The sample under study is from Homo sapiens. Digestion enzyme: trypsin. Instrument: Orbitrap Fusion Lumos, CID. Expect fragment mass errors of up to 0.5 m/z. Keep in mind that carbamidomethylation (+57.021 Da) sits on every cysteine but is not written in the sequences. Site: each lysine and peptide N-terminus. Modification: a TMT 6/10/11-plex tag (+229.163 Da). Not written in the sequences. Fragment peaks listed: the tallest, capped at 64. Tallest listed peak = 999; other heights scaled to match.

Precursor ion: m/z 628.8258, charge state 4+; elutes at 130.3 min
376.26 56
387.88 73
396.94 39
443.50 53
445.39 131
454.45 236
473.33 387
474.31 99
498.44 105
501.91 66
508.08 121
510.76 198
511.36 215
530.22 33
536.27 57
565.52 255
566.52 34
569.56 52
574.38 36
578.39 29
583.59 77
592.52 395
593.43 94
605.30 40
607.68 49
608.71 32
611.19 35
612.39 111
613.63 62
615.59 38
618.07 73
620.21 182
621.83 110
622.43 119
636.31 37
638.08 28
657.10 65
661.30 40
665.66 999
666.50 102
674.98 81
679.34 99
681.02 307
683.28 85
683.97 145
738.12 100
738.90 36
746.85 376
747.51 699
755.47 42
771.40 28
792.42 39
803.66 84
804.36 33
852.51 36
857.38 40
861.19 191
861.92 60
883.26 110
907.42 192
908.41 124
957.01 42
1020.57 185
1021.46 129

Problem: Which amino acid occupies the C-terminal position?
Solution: It is lysine (K).

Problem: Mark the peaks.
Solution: 376.26 is y1 +K; 473.33 is y2 +P; 508.08 is y6 2+; 565.52 is y7 2+ +D; 621.83 is y8 2+ +I; 665.66 is y9 2+ +S; 746.85 is y10 2+ +Y; 498.44 is y10 3+; 803.66 is y11 2+ +L; 861.19 is y12 2+ +D; 612.39 is y13 3+ +L; 578.39 is b4; 679.34 is b5 +T; 792.42 is b6 +L; 907.42 is b7 +D; 592.52 is b9 2+ +LY; 883.26 is b14 2+; 738.12 is y10-H2O 2+; 661.30 is b5-H2O; 1020.57 is b8 or b16 2+; 474.31 is y2 13C; 908.41 is b7 13C

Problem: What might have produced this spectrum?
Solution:
* SM[Oxidation]GGTLDLYSIDEHFQPK, probability 0.99

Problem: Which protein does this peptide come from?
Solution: Prolyl 3-hydroxylase OGFOD1 (OGFOD1, Q8N543), residues 177 to 194.